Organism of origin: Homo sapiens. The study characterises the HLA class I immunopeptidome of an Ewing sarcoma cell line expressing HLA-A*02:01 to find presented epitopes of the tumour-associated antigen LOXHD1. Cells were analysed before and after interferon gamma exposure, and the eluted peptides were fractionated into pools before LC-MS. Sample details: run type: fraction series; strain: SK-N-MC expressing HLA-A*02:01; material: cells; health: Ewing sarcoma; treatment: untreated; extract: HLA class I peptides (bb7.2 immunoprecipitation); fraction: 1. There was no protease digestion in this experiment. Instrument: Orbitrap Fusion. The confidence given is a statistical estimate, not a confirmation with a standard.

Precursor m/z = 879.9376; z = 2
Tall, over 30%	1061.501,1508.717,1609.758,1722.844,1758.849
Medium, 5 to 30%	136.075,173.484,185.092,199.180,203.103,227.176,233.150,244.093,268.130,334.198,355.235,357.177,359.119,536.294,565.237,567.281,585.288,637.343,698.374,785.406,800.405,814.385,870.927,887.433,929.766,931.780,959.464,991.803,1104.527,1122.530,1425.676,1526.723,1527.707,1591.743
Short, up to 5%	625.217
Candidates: {"LLQDDISSSYTTTTTI": "very strong, 99%"}
PTMs: none | Calculated mass: 1757.8571 Da | Precursor error: +2.0 ppm | Explained intensity: 67% | Bonds covered: 11 of 15 | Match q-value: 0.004 | Protein match: Stearoyl-CoA desaturase (SCD, O00767) | Residues: 5-20 | Organism: Homo sapiens | Measured neutral mass: 1757.861 Da | Residues whose order the peaks leave open: T15-I16
Assignments:
1609.758 → b15-H2O+
1508.717 → b14-H2O+
1061.501 → y10+
698.374 → b6+
870.927 → parent-H2O++
233.150 → y2+
637.343 → y6+
887.433 → y8+
1122.530 → b10+
1526.723 → b14+
536.294 → y5+
359.119 → int. QDD
585.288 → b5+
199.180 → a2+
1425.676 → b13+
136.075 → imm(Y)
334.198 → y3+
1104.527 → b10-H2O+
785.406 → b7+
203.103 → int. TT
959.464 → b9+
185.092 → int. TT-H2O
567.281 → b5-H2O+
227.176 → b2+
800.405 → y7+
355.235 → b3+
244.093 → int. QD
357.177 → int. LQD